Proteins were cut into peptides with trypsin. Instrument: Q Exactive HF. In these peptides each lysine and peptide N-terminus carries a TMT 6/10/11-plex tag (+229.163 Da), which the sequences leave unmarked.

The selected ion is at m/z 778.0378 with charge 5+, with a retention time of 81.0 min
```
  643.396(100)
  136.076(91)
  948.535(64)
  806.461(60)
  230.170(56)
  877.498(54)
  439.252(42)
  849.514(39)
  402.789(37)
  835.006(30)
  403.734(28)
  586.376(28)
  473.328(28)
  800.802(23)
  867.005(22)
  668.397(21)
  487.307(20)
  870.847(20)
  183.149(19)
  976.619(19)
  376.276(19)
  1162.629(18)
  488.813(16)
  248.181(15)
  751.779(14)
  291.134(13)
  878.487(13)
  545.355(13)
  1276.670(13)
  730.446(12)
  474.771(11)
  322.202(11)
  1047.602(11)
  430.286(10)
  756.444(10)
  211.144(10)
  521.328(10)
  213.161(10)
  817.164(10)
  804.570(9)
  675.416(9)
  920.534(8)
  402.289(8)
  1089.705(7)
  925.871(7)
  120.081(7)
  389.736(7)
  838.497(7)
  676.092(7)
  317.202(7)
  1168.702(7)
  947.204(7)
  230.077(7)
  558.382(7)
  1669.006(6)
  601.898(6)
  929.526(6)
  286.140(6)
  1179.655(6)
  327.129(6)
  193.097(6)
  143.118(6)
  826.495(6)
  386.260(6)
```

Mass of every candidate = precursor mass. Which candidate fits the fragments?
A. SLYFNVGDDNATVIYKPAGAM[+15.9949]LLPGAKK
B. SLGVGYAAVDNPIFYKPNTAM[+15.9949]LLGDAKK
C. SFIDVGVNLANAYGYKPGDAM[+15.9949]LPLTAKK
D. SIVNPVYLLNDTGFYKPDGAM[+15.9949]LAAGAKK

B.

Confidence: secure, 99%
Identified fragments: y1 376.28, y3 804.57, y3^2 402.79, y5 976.62, y5^2 488.81, y6 1089.71, y6^2 545.36, y7^2 601.90, y8^2 675.42, y12^2 867.01, y14^3 751.78, y15^3 800.80, y16^3 838.50, y17^3 870.85, y19^3 947.20, b1 317.20, b2 430.29, b3 487.31, b4 586.38, b5 643.40, b6 806.46, b7 877.50, b8 948.54, b9 1047.60, b10 1162.63, b11 1276.67, y12-CH4SO 1669.01, y12-CH4SO^2 835.01, a2 402.29, a4 558.38, a7 849.51, a8 920.53, PI-CO internal 183.15, PI internal 211.14, DN internal 230.08, AVD internal 286.14, DNP internal 327.13, YK internal 521.33, FYK internal 668.40, imm(F) 120.08, imm(Y) 136.08, intact tag 230.17, b7+i 878.49